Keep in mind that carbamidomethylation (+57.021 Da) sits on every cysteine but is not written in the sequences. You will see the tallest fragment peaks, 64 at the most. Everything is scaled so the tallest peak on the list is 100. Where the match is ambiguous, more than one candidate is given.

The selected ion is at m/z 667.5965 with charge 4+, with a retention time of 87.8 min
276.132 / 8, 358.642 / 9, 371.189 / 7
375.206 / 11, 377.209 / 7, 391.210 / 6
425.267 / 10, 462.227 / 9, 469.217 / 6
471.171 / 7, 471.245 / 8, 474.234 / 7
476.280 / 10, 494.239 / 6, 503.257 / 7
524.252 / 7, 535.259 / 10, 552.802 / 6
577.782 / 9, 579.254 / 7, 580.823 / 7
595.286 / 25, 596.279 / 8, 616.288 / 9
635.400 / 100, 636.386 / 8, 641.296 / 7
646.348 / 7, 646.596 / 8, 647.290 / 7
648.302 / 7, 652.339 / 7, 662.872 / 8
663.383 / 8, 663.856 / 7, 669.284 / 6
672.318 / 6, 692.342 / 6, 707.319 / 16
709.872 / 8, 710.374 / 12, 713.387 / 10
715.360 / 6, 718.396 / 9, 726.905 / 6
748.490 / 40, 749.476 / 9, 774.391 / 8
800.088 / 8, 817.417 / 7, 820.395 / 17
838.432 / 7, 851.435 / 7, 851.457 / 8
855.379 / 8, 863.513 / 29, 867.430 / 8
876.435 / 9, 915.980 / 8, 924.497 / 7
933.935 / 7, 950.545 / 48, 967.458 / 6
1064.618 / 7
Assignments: 375.206 [internal-FNI]; 425.267 [y(3)]; 474.234 [internal-TPQF]; 494.239 [b(4)]; 524.252 [internal-QFTF]; 580.823 [y(10)-NH3 2+]; 595.286 [b(5)]; 635.400 [y(5)]; 662.872 [y(11) 2+]; 672.318 [b(11) 2+]; 692.342 [b(6)]; 718.396 [y(12)-NH3 2+]; 726.905 [y(12) 2+]; 748.490 [y(6)]; 820.395 [b(7)]; 863.513 [y(7)]; 915.980 [y(15)-NH3 2+]; 924.497 [y(15) 2+]; 950.545 [y(8)]; 967.458 [b(8)]
Sequence: LQDHTPQFTFQFNISDLPIHLR - 0.99
PTMs: none; Precursor error: -1.4 ppm; Explained intensity: 51%; Cleavages seen: 12 of 21; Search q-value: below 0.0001; Observed mass: 2666.357 Da; Order not shown by the fragments: L1-H4, T9-F10, F12-I14, P18-I19, H20-R22

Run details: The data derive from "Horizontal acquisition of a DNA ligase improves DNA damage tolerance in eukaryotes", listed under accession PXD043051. The sample derives from Adineta vaga. The sample: material: whole animal soluble protein extract. Digest: trypsin. Run on timsTOF Pro.